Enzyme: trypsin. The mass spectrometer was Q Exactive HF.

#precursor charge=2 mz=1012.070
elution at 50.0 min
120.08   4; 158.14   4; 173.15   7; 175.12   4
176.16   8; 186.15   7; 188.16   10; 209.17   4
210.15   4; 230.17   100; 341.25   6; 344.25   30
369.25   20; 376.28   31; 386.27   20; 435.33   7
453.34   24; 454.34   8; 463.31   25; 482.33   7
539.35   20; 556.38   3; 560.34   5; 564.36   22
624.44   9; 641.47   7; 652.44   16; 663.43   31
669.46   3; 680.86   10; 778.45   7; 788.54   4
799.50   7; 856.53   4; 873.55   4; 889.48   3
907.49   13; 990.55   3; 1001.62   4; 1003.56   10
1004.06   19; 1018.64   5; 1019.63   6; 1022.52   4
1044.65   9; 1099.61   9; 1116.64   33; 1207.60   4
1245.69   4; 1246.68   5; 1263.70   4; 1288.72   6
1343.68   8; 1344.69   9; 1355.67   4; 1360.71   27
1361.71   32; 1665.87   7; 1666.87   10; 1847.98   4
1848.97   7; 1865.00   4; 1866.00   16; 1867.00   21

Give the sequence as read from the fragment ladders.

The precursor, m/z 1012.070 with charge state 2+, has neutral mass 2022.125 Da.

Take water plus a proton (19.018) as the start and read the y series from the C-terminus:
y1 376.28: +357.26 = K(+229.16)
y2 463.31: +87.03 = S
y3 564.36: +101.05 = T
y4 663.43: +99.07 = V
y5 778.45: +115.02 = D
y6 907.49: +129.04 = E
y7 1022.52: +115.03 = D
y9 1207.60: +185.08 = a gap that may be A + N, or G + Q (this step gives no order)
Beyond the last y ion, up to the whole peptide (MH+): 815.53 = residues not identified by this step

Starting from a proton (1.007), the b series reads from the N-terminus:
b1 386.27: +385.26 = R with the terminal +229.16
b3 556.38: +170.11 = a gap that may be A + V, or G + L/I (this step gives no order)
b4 669.46: +113.08 = L/I
b6 873.55: +204.09 = a gap that may be F + G (this step gives no order)
b7 1001.62: +128.07 = Q
b8 1116.64: +115.02 = D
b9 1245.69: +129.05 = E
b10 1360.71: +115.02 = D

Between the cleavages of b 669.46 and y 1207.60, by the precursor mass: 147.08 = F
Between the cleavages of b 873.55 and y 1207.60, by the precursor mass: 57.01 = G

Together the steps give [+229.1629]-R[gap 170.11]LFGQDEDVTSK[+229.1629], with each open stretch written as its mass. Any L could be I.

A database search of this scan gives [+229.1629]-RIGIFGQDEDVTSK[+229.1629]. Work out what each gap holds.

IG weighs 170.106, for the gap of 170.11.
The peptide's calculated mass is 2022.115 Da.

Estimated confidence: very high
Ion assignments:
* 376.28 = y_1
* 463.31 = y_2
* 564.36 = y_3
* 663.43 = y_4
* 778.45 = y_5
* 907.49 = y_6
* 1022.52 = y_7
* 1207.60 = y_9
* 386.27 = b_1
* 556.38 = b_3
* 669.46 = b_4
* 873.55 = b_6
* 1001.62 = b_7
* 1116.64 = b_8
* 1245.69 = b_9
* 1360.71 = b_10
* 680.86 = b_10(2+)
* 889.48 = y_6-H2O
* 482.33 = b_2-NH3
* 539.35 = b_3-NH3
* 652.44 = b_4-NH3
* 799.50 = b_5-NH3
* 856.53 = b_6-NH3
* 1099.61 = b_8-NH3
* 1343.68 = b_10-NH3
* 641.47 = a_4
* 1003.56 = precursor-NH3(2+)
* 120.08 = Imm-F
* 230.17 = whole tag
* 1004.06 = precursor-NH3(2+) M+1
* 1246.68 = b_9 M+1
* 1344.69 = b_10-NH3 M+1
* 1361.71 = b_10 M+1